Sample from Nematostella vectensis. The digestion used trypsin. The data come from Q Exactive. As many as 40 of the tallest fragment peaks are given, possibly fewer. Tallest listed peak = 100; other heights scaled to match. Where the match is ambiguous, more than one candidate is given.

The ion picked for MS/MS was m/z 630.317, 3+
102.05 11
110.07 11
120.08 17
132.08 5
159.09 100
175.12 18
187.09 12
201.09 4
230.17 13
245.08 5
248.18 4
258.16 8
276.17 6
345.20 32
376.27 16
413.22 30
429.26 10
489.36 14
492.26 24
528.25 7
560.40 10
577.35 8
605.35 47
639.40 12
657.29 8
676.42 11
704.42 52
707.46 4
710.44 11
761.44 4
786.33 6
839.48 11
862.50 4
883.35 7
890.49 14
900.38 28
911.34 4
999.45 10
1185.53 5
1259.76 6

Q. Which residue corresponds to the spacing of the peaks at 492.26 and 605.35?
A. Gap of 113.09 observed, consistent with residue mass 113.08 for leucine or isoleucine (L/I).

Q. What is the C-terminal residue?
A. Arginine, symbol R.

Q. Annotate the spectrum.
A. y1 +R at 175.12 | y2 +T at 276.17 | y3 +H at 413.22 | y4 +D at 528.25 | y5 +E at 657.29 | y6 +E at 786.33 | y7 +N at 900.38 | y8 +V at 999.45 | y9 +W at 1185.53 | b1 +[+229.1629]-N[+0.9840] at 345.20 | b2 +F at 492.26 | b3 +L at 605.35 | b4 +V at 704.42 | b5 +W at 890.49 | y7-NH3 at 883.35 | a3 at 577.35 | a4 at 676.42 | a5 at 862.50 | int(ED) at 245.08 | immonium E at 102.05 | immonium H at 110.07 | immonium F at 120.08 | immonium W at 159.09 | cleaved tag at 230.17

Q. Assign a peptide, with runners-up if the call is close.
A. {"[+229.1629]-N[+0.9840]FLVWVNEEDHTR": 0.99}

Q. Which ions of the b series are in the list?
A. b1, b2, b3, b4 and b5.